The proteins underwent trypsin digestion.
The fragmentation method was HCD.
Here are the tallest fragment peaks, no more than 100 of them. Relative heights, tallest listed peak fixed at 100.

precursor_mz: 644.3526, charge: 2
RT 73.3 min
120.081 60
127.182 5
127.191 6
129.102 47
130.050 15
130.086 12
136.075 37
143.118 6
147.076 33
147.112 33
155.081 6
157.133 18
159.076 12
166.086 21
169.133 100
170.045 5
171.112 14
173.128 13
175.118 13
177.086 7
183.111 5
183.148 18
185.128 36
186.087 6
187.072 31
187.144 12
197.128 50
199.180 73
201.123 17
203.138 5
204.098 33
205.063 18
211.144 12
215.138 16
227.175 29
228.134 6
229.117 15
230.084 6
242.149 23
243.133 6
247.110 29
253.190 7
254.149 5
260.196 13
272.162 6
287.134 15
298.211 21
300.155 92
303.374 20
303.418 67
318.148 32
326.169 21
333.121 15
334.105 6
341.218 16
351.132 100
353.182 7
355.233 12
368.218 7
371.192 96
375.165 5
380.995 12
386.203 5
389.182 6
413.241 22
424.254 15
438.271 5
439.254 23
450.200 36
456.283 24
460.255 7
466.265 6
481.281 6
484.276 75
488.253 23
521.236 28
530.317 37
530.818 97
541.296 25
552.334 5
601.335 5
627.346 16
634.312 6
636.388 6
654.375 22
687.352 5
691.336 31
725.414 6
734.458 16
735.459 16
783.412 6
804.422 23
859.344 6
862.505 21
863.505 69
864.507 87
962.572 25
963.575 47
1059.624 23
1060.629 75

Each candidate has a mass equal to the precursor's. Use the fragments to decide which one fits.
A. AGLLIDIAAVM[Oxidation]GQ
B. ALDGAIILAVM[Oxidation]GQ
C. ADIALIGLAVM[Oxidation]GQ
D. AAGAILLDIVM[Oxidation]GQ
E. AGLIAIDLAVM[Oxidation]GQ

C.

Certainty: very strong, 99%
What each peak is:
147.076  y1
204.098  y2
351.132  y3
450.200  y4
521.236  y5
691.336  y7
804.422  y8
187.072  b2
300.155  b3
371.192  b4
484.276  b5
654.375  b7
130.050  y1-NH3
186.087  y2-H2O
287.134  y3-CH4SO
333.121  y3-H2O
334.105  y3-NH3
386.203  y4-CH4SO
627.346  y7-CH4SO
353.182  b4-H2O
466.265  b5-H2O
159.076  a2
272.162  a3
456.283  a5
242.149  internal GLA
298.211  internal IAL
318.148  internal AVM[Oxidation]
341.218  internal GLAV
355.233  internal ALIG
413.241  internal DIAL